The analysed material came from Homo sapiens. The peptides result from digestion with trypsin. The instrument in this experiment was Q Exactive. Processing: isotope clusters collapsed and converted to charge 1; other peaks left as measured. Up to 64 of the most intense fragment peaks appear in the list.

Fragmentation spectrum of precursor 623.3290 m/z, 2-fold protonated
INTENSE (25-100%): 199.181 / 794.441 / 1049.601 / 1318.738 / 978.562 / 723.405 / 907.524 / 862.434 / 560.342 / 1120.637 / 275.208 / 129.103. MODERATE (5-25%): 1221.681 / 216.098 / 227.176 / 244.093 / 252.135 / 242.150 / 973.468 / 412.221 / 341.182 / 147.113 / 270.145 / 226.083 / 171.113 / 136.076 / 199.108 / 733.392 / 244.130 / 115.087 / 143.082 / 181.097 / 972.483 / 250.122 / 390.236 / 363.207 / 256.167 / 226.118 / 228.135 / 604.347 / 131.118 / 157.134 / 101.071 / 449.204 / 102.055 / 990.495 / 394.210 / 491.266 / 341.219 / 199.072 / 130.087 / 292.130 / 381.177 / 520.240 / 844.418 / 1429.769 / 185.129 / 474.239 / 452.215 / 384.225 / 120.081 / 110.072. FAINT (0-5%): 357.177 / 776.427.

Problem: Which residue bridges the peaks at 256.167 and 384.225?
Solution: With a residue mass of 128.059, glutamine (Q) matches the gap of 128.058.

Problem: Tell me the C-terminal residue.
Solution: Lysine (K)

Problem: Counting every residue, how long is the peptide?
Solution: Residue count: 11.

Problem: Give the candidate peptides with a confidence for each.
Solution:
1. AALQEELQLCK (very strong)

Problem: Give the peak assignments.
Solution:
862.434 → y_7
129.103 → y_1-H2O
973.468 → y_8-NH3
147.113 → y_1
733.392 → y_6
115.087 → a_2
143.082 → b_2
972.483 → y_8-H2O
250.122 → y_2
363.207 → y_3
256.167 → b_3
604.347 → y_5
101.071 → Imm-Q
102.055 → Imm-E
990.495 → y_8
491.266 → y_4
130.087 → y_1-NH3
844.418 → y_7-H2O
474.239 → y_4-NH3
384.225 → b_4

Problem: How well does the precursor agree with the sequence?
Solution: The mass error is 0.0 ppm, as the calculated m/z is 623.3290.

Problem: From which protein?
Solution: Fatty acid synthase (FASN, P49327), residues 1132 to 1142.

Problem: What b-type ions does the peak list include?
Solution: b2, b3 and b4.

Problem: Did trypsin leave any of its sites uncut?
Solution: No, none.